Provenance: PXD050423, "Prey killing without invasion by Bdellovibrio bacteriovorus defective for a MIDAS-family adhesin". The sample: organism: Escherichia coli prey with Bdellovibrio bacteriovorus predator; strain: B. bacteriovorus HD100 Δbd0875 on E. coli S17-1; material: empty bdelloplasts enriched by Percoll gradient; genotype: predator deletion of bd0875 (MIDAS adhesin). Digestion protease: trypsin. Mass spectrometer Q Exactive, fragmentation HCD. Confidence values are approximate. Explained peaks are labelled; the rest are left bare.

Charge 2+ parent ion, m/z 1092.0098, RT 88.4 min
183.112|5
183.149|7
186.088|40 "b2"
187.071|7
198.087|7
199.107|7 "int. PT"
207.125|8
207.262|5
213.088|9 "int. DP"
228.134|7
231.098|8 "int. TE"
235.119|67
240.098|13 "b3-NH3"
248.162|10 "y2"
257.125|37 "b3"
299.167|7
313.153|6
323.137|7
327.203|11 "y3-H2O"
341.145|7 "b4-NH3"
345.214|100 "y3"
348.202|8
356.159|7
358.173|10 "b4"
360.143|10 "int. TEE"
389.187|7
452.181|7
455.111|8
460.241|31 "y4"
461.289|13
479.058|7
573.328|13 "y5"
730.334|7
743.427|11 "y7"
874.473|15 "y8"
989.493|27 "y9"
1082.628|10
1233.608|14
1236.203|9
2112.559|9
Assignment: NAATEEYGNMIDMGILDPTK
P(correct): 99%
Mass error: +5.9 ppm | Share of listed intensity explained: 60% | Bond coverage: 10 of 19 | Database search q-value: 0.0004 | Measured neutral mass: 2182.005 Da | Cleavage: one end was not made by the enzyme | Order taken from the database: N1-A2, E5-I11, G14-I15, T19-K20